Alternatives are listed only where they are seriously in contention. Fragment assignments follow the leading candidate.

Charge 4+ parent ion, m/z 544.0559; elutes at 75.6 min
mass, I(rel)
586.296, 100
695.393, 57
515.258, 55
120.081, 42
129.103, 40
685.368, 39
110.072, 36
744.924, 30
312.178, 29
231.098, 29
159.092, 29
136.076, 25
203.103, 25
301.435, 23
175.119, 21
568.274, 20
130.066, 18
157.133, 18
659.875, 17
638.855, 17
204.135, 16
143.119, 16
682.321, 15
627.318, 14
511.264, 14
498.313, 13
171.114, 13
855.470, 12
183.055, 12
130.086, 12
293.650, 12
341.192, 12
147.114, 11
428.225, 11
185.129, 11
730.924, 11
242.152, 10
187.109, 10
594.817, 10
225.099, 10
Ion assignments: y1 at 147.114; y2 at 341.192; y3 at 428.225; y4 at 515.258; y5 at 586.296; y5(2+) at 293.650; y6 at 685.368; y8 at 855.470; b2 at 231.098; b11(2+) at 659.875; b12(2+) at 695.393; b13(2+) at 744.924; y1-18 at 129.103; y1-17 at 130.086; b10-17(2+) at 594.817; a2 at 203.103; int. AV-28 at 143.119; int. LA-28 at 157.133; int. AV at 171.114; int. LA at 185.129; int. IQ at 242.152; Imm-H at 110.072; Imm-Y at 136.076
Sequence: TENTKKVIQYLAVVASSH[Carbamidomethyl]K
Chance of being right: 75%

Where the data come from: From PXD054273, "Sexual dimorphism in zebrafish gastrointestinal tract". Species sampled: Danio rerio. Experimental condition: material: gastrointestinal tract. Digestion: trypsin. Instrument used: Q Exactive HF. Fragmentation used: HCD.